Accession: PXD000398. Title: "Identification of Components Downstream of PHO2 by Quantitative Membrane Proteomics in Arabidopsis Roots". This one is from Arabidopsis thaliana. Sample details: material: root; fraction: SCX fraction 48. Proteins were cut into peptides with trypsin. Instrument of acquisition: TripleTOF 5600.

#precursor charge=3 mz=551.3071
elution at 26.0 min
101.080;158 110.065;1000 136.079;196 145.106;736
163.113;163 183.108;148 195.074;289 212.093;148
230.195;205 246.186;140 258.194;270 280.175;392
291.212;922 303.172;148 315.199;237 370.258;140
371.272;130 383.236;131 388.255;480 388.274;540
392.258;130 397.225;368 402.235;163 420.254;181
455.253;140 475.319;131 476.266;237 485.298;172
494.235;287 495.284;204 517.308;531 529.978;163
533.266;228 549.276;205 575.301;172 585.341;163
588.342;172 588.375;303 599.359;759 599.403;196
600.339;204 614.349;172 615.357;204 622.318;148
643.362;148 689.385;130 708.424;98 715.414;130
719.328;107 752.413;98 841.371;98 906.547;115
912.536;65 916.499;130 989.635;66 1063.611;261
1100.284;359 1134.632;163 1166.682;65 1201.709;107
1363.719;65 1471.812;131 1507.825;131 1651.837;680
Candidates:
1. [iTRAQ4plex]-ILNNHGLM[Oxidation]PNPK[iTRAQ4plex] (confident, 98%)
Calculated monoisotopic mass: 1650.9119 Da
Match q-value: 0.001
Precursor neutral mass: 1650.899 Da
Labelled peaks:
- 291.212: y1
- 388.274: y2
- 916.499: y7
- 258.194: b1
- 371.272: b2
- 599.359: b4
- 397.225: b6(2+)
- 370.258: y2-18
- 230.195: a1
- 529.978: prec-64(3+)